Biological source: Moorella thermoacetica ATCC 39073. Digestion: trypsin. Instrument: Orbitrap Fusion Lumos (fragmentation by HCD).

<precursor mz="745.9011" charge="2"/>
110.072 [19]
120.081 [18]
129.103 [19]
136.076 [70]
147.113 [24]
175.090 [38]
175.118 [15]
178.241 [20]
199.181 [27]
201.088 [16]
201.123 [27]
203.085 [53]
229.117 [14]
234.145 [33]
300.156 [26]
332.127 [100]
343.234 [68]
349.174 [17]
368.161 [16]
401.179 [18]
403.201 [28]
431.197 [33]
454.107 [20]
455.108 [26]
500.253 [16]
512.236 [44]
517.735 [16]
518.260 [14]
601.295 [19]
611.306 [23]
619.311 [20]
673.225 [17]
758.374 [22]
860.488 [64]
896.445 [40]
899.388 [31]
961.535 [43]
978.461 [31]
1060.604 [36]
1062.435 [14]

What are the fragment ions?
{"147.113": "y1 +K", "343.234": "y3 +PV", "860.488": "y8", "961.535": "y9 +T", "1060.604": "y10 +V", "203.085": "b2 +MA", "332.127": "b3 +E", "431.197": "b4 +V", "129.103": "y1-H2O", "175.090": "a2", "403.201": "a4", "201.088": "internal-AE", "201.123": "internal-VT", "229.117": "internal-EV", "300.156": "internal-AEV", "518.260": "internal-PYGTV", "136.076": "Imm-Y"}

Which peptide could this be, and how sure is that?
{"MAEVVTPYGTVPVK": 0.99}

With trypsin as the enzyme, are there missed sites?
None present.